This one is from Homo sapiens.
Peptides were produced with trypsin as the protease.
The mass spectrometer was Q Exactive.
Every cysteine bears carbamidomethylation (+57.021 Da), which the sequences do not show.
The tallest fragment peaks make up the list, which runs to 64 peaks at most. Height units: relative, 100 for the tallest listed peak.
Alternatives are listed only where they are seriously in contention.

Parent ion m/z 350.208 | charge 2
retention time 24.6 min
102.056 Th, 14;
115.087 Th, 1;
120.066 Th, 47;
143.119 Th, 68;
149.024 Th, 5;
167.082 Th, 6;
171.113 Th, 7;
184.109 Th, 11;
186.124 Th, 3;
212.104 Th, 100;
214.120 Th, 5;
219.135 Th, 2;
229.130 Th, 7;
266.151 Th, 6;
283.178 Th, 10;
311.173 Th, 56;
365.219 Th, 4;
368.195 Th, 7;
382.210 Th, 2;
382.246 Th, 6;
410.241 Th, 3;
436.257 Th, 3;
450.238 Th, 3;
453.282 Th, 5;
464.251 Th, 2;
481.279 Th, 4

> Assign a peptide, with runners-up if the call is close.
GLPNVVT - highly likely

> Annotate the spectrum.
102.06 (y1-H2O), 120.07 (y1), 143.12 (a2), 171.11 (b2), 219.14 (y2), 311.17 (PNV internal), 382.21 (b4), 410.24 (PNVV internal), 453.28 (a5), 464.25 (b5-NH3), 481.28 (b5)

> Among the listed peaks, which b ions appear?
b2, b4 and b5.